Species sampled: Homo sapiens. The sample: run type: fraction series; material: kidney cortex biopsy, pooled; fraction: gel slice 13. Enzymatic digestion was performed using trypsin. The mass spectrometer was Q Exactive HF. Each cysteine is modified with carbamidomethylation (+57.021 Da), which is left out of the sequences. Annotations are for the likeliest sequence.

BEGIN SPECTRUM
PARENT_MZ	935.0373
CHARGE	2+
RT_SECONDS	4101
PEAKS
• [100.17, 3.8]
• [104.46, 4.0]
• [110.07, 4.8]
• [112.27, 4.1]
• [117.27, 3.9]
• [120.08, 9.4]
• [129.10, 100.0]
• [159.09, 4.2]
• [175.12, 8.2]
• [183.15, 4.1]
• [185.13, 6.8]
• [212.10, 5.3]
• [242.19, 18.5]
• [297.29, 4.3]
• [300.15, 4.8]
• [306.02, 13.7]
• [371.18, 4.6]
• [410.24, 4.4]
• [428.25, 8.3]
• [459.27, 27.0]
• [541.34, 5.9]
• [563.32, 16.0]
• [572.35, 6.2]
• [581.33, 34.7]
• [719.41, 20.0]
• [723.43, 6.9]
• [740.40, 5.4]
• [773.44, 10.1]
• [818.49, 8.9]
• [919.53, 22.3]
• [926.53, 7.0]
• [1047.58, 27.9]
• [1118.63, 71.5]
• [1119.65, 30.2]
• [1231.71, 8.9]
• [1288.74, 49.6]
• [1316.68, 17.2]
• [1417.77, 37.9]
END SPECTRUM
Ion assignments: 1118.63 y(10), 1288.74 y(12), 1417.77 y(13), 581.33 b(5), 1047.58 y(9), 459.27 y(4), 919.53 y(8), 719.41 y(6), 242.19 LK internal, 563.32 b(5)-H2O, 773.44 y(14)++, 120.08 immonium F, 818.49 y(7), 1231.71 y(11), 428.25 LKEG internal, 175.12 y(1), 185.13 IA internal, 572.35 y(5), 300.15 EGI internal
First choice: [Gln->pyro-Glu]-QVLKEGIAQTVFLGLNR
Probability: 0.99
Mods: cyclisation to pyroglutamate on the N-terminus; Precursor error: +4.3 ppm; Share of listed intensity explained: 63%; Protein match: Glutathione synthetase (GSS, P48637); Protein's organism: Homo sapiens; Residues whose order the peaks leave open: Q1-L3, G14-N16